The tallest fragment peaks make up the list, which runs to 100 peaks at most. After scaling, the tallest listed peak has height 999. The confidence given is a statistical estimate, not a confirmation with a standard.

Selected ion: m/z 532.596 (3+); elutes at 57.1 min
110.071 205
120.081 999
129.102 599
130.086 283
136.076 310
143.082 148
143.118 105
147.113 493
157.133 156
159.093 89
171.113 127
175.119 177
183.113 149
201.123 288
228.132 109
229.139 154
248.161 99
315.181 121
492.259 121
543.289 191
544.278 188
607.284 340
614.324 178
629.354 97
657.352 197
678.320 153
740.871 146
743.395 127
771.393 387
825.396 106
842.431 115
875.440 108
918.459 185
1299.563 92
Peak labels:
  175.119 y(1) +R
  492.259 y(4) +LM(ox)G
  607.284 y(5) +D
  678.320 y(6) +A
  825.396 y(7) +F
  657.352 b(6)
  771.393 b(7) +N
  918.459 b(8) +F
  543.289 y(5)-CH4SO
  614.324 y(6)-CH4SO
  875.440 y(8)-CH4SO
  120.081 b(2)-NH3²⁺
  629.354 a(6)
  743.395 a(7)
Potential peptides:
* VRAC(cam)GLNFADLM(ox)GR (90%)
Molecular formula: C66H110N22O20S2
Calculated mass: 1594.7708 Da
Taxon: Mus musculus
Stretches of unproven order: V1-L6, L11-G13

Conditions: The study covers Homo sapiens and Mus musculus. The sample: strain: C57BL/6; material: cerebellum; genotype: wild type; extract: whole tissue lysate (8 M urea); method: Orbitrap Exploris 480. The proteins were cleaved with trypsin. MS/MS fragmentation: HCD.